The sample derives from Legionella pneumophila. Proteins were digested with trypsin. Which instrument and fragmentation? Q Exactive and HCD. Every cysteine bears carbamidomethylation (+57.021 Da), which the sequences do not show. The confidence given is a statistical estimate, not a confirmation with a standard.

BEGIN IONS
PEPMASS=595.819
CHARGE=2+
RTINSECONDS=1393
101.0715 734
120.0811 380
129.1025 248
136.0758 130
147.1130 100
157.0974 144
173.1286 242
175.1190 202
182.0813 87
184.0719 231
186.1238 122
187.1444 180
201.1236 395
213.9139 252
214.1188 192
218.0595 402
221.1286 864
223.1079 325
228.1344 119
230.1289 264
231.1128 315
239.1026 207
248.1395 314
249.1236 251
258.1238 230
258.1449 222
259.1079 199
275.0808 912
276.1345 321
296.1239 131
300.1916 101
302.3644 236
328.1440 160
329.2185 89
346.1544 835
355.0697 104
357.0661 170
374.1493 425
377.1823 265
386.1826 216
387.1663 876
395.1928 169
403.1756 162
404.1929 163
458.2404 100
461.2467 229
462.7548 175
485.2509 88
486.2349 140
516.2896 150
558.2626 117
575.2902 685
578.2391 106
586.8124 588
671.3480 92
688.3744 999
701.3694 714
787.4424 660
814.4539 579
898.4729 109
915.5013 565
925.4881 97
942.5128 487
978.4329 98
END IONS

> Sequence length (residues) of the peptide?
The peptide has 10 residues.

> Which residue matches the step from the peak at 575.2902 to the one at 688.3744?
Between the peaks lies a gap of 113.0842, matching leucine or isoleucine (L/I), for which the residue mass is 113.0841.

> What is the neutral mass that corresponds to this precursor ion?
By the relation M = (m/z − 1.00728) × 2, M is 1189.623 Da.

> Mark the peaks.
m/z 175.1190: y1 +R
m/z 461.2467: y4 +TQG
m/z 575.2902: y5 +N
m/z 688.3744: y6 +L
m/z 787.4424: y7 +V
m/z 915.5013: y8 +Q
m/z 276.1345: b2 +QF
m/z 404.1929: b3 +Q
m/z 558.2626: y5-17
m/z 671.3480: y6-17
m/z 898.4729: y8-17
m/z 258.1238: b2-18
m/z 259.1079: b2-17
m/z 386.1826: b3-18
m/z 387.1663: b3-17
m/z 485.2509: b4-18
m/z 486.2349: b4-17
m/z 101.0715: a1
m/z 248.1395: a2
m/z 586.8124: parent-18^2+
m/z 228.1344: int(QV)
m/z 120.0811: immonium F

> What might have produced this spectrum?
QFQVLNTQGR (confidence 0.99)